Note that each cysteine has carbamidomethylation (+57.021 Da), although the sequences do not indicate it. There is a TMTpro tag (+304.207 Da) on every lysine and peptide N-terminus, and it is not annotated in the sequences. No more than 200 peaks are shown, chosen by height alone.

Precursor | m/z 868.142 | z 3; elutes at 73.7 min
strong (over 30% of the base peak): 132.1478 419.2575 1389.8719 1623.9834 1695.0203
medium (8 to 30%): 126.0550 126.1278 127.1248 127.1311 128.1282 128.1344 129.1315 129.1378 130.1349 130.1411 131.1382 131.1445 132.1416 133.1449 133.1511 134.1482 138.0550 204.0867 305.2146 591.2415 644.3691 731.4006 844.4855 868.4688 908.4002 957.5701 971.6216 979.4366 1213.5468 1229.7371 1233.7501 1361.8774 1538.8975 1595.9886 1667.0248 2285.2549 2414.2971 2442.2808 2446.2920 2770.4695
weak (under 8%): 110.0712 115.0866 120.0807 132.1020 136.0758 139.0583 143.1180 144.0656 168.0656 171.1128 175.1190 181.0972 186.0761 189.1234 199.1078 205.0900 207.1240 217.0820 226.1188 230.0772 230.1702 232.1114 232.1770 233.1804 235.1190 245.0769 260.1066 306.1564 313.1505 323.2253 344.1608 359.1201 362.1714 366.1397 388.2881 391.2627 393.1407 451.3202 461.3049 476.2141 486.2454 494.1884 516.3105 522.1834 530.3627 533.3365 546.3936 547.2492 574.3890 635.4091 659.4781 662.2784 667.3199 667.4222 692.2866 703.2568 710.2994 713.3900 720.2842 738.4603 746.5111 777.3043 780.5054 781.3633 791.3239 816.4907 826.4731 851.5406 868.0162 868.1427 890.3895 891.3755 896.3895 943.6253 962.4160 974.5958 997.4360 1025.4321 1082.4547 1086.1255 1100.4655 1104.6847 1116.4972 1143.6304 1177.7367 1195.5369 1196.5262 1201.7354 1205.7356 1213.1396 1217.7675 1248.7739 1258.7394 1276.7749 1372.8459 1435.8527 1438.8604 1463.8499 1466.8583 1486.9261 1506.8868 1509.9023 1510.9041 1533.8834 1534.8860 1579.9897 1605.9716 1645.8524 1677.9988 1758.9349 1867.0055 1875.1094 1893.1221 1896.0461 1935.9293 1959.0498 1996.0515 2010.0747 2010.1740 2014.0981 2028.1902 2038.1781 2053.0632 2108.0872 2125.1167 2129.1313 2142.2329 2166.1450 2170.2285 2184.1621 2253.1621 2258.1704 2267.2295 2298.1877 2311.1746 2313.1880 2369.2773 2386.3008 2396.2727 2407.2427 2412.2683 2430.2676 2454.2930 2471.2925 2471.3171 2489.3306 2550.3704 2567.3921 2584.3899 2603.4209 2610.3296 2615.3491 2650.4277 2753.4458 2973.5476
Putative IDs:
#1 NPQSILKPHAPTYNDEGL	0.99
PTMs: only the fixed ones; Theoretical neutral mass: 2601.4048 Da; Share of listed intensity explained: 72%; Bond coverage: 15 of 17
Peak assignments:
- b7, 1389.87
- b9, 1623.98
- reporter ion, 132.15
- b1, 419.26
- b10, 1695.02
- reporter ion, 133.15
- reporter ion, 133.14
- reporter ion, 126.13
- reporter ion, 127.12
- reporter ion, 128.13
- reporter ion, 131.14
- reporter ion, 129.14
- reporter ion, 134.15
- reporter ion, 130.13
- reporter ion, 130.14
- b15, 2285.25
- y11, 1213.55
- y8, 908.40
- reporter ion, 129.13
- reporter ion, 127.13
- reporter ion, 128.13
- reporter ion, 131.14
- reporter ion, 132.14
- a10, 1667.02
- a9, 1595.99
- b16, 2414.30
- b6, 957.57
- b4, 731.40
- internal-PQSILK, 971.62
- b5, 844.49
- y9, 979.44
- a7, 1361.88
- internal-PTYND, 591.24
- cleaved tag, 305.21
- b3, 644.37
- internal-PH, 235.12
- y17, 2184.16
- b14, 2170.23
- b17, 2471.32
- b4-H2O, 713.39
- precursor³⁺, 868.14
- b12, 1893.12
- y10, 1116.50
- b5-H2O, 826.47
- a16, 2386.30
- internal-PTYNDE, 720.28
- b7-NH3, 1372.85
- internal-PH-CO, 207.12
- internal-PTYN, 476.21
- immonium H, 110.07
- y11-NH3, 1196.53
- internal-LK, 546.39
- a1, 391.26
- b12-H2O, 1875.11
- internal-KP, 530.36
- internal-SILK, 746.51
- y8-NH3, 891.38
- internal-PHA, 306.16
- a5, 816.49
- b15-H2O, 2267.23
- y12, 1645.85
- y17-H2O, 2166.15
- y2, 189.12
- y13, 1758.93
- immonium Y, 136.08
- b8, 1486.93
- y6-H2O, 692.29
- internal-PQ, 226.12
- y15, 1959.05
- internal-PT, 199.11
- internal-YND, 393.14
- internal-ND, 230.08
- y6, 710.30
- b2, 516.31
- a14, 2142.23
- y8-H2O, 890.39
- internal-DE, 245.08
- internal-KPHA, 738.46
- internal-PHAPTY, 667.32
- internal-PTY-H2O, 344.16
- b10-NH3, 1678.00
- internal-KPH, 667.42
- internal-YNDE, 522.18
- y9-NH3, 962.42
- internal-NDE, 359.12
- y11-H2O, 1195.54
- y2-H2O, 171.11
- internal-TYND, 494.19
- internal-PT-H2O, 181.10
- internal-DE-CO, 217.08
- b9-H2O, 1605.97
- internal-PQS, 313.15
- b16-H2O, 2396.27
- internal-LKPH, 780.51
- b17-NH3, 2454.29
- internal-PTY, 362.17
- internal-ILK, 659.48
- b13-H2O, 2038.18

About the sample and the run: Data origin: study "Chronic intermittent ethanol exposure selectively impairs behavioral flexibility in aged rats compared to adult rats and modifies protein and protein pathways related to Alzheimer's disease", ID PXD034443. Sample organism: Rattus norvegicus. Conditions of this sample: material: hippocampus; time: young adult (8 weeks old at start); tmt mix: ethanol gavage and water gavage rats; fraction: 7. Digestion of the proteins employed trypsin. Instrument | Q Exactive HF.